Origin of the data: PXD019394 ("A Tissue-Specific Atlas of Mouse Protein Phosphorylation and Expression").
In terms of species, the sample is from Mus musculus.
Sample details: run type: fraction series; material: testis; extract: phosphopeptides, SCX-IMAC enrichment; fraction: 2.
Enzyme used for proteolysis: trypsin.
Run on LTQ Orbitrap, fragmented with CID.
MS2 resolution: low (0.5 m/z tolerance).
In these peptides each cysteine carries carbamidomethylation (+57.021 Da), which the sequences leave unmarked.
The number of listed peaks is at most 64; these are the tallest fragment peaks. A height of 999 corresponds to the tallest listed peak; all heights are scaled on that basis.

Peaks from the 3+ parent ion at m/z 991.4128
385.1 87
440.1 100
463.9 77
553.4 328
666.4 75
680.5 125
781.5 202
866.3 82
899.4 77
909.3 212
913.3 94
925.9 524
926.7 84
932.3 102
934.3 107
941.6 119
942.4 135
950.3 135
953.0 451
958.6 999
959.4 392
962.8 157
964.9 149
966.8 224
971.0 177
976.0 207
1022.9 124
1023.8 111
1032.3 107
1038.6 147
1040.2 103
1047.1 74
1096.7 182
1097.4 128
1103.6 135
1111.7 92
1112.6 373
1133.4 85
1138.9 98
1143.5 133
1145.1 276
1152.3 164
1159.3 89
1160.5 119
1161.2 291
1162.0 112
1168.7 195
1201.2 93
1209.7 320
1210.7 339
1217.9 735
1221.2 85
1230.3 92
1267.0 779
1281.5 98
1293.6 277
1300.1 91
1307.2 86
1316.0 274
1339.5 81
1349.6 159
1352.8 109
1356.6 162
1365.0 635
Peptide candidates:
1. IYGEERS[Phospho]EVNS[Phospho]EDS[Phospho]DIQEVLPVPK [low, 45%]
2. IY[Phospho]GEERSEVNS[Phospho]EDS[Phospho]DIQEVLPVPK [very low, 35%]
Matched peaks for the first candidate: 553.4 [y5+] | 781.5 [y7+] | 899.4 [y22+++] | 958.6 [parent-H3PO4+++] | 964.9 [y16++] | 966.8 [b15-H2O++] | 976.0 [b15++] | 1032.3 [b16++] | 1047.1 [b17-H3PO4++] | 1096.7 [b17++] | 1143.5 [b9+] | 1210.7 [b19++] | 1217.9 [b20-H3PO4++] | 1267.0 [b20++] | 1316.0 [b22-H3PO4++ or b21++] | 1365.0 [b22++]